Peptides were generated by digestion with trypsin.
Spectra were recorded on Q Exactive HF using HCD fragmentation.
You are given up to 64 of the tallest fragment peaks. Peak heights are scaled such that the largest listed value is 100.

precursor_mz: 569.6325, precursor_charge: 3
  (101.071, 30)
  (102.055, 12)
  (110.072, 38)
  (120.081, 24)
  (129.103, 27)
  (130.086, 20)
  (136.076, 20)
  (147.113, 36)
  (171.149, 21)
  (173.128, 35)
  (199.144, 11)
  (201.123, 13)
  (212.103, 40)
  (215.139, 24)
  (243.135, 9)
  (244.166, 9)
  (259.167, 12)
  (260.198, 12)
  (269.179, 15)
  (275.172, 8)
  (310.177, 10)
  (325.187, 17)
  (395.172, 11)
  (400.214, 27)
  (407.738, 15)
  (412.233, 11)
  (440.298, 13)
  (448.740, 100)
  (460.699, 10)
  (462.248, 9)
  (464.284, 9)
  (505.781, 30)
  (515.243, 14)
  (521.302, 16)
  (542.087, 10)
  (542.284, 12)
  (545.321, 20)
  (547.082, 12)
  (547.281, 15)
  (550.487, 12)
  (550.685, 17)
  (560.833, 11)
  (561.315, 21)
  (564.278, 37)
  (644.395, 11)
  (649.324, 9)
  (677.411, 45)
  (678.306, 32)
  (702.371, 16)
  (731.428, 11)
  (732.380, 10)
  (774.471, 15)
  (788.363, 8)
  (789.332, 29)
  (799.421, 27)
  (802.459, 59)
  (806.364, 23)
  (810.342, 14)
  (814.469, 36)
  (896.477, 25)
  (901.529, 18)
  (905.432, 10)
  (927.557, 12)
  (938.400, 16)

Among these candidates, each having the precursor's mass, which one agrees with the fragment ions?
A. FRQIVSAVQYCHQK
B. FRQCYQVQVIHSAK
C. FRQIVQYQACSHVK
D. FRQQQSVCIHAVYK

A; FRQIVSAVQYCHQK. Matched ions (b and y): 12 for A, 2 for B, 4 for C and 3 for D.

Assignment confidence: 99%
Fragment ions:
802.459 b7
110.072 imm(H)
147.113 y1
678.306 y5
101.071 imm(Q)
789.332 y6-NH3
129.103 y1-H2O
120.081 imm(F)
806.364 y6
130.086 y1-NH3
136.076 imm(Y)
545.321 b4
901.529 b8
515.243 y4
731.428 b6
395.172 y6-NH3++
412.233 y3
644.395 b5
905.432 y7
275.172 y2